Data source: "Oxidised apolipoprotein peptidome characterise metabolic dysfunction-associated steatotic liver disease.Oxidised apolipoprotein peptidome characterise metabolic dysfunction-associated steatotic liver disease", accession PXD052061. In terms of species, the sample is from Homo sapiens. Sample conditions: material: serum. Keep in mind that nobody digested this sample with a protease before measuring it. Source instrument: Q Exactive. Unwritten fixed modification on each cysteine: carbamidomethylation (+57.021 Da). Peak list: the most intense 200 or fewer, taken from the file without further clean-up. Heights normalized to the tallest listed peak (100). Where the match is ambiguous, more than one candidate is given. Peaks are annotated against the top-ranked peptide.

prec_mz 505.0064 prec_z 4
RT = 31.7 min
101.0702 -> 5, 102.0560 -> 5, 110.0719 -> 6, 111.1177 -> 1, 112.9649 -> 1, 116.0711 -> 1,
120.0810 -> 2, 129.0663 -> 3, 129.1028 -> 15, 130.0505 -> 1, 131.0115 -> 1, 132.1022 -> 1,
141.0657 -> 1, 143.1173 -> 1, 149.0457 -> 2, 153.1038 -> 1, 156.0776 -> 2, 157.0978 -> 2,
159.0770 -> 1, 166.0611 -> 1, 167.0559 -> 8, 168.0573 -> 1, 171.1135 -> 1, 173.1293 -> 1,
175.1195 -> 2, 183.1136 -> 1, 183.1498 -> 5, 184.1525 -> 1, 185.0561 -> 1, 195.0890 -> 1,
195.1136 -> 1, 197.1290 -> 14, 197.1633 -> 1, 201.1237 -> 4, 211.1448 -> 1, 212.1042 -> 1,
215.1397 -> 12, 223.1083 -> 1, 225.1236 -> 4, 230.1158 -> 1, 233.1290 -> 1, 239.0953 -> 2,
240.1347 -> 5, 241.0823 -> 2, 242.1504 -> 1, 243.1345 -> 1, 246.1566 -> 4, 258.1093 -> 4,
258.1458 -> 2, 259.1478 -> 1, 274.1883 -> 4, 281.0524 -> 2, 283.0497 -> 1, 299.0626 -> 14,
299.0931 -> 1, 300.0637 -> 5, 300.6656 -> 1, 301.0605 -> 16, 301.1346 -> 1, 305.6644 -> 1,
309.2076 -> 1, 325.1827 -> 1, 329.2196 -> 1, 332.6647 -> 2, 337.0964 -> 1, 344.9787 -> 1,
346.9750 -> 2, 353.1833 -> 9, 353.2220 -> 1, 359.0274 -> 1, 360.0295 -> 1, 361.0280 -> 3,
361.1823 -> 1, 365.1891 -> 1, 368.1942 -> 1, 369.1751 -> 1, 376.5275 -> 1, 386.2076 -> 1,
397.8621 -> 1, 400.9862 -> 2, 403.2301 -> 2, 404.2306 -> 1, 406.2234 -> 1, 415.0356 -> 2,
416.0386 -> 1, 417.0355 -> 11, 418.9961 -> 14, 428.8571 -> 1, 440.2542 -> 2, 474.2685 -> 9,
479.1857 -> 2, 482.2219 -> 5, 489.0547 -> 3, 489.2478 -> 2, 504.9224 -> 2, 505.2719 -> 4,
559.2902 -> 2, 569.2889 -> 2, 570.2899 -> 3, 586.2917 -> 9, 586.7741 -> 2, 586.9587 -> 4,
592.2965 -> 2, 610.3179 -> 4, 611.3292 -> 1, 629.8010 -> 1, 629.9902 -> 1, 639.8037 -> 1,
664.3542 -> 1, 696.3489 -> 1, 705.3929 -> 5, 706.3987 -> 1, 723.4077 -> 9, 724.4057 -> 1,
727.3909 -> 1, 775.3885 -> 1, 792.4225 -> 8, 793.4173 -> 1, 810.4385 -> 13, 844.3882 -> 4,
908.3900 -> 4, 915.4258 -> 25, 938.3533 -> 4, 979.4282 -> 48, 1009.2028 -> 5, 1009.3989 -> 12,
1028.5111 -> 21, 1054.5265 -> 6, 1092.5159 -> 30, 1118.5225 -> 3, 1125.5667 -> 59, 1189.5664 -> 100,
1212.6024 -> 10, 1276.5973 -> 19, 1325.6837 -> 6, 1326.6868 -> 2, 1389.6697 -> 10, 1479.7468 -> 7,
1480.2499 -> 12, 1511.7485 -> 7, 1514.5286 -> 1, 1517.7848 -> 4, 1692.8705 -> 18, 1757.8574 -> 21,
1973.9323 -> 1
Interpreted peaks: y2 = 246.1566, y3 = 361.1823, y5^2 = 332.6647, y8 = 979.4282, y9 = 1092.5159, y10 = 1189.5664, y11 = 1276.5973, y12 = 1389.6697, y13 = 1517.7848, y15^3 = 592.2965, y16^3 = 629.9902, b2 = 243.1345, y5-64^2 = 300.6656, y8-64 = 915.4258, y9-64 = 1028.5111, y10-64 = 1125.5667, y10-17^2 = 586.7741, y11-64 = 1212.6024, y11-18^2 = 629.8010, y12-64 = 1325.6837, y15-17 = 1757.8574, b2-18 = 225.1236, b3-18 = 353.1833, b4-18 = 482.2219, b5-18 = 610.3179, b5-18^2 = 305.6644, b6-18 = 723.4077, b7-18 = 810.4385, a1 = 102.0560, a2 = 215.1397, internal LG-28 = 143.1173, internal LG = 171.1135, internal LS-28 = 173.1293, internal LS-18 = 183.1136, internal PL-28 = 183.1498, internal LS = 201.1237, internal PL = 211.1448, internal QE-28 = 230.1158, internal EK-18 = 240.1347, internal LQ = 242.1504, internal QE = 258.1093, internal EK = 258.1458, internal KLS = 329.2196, imm. Q = 101.0702, internal PL-28 13C = 184.1525, internal EK 13C = 259.1478, b6-18 13C = 724.4057, y12-64 13C = 1326.6868
Call: ELQEKLSPLGEEM(ox)RDRA, probability 0.99
PTMs: oxidation on M13; Monoisotopic mass: 2015.9946 Da; Precursor error: +0.9 ppm; Explained intensity: 60%; Source protein: Apolipoprotein A-I (APOA1, P02647); Observed mass: 2015.996 Da; Residues whose order the peaks leave open: Q3-E4, G10-E12, M13-R14, R16-A17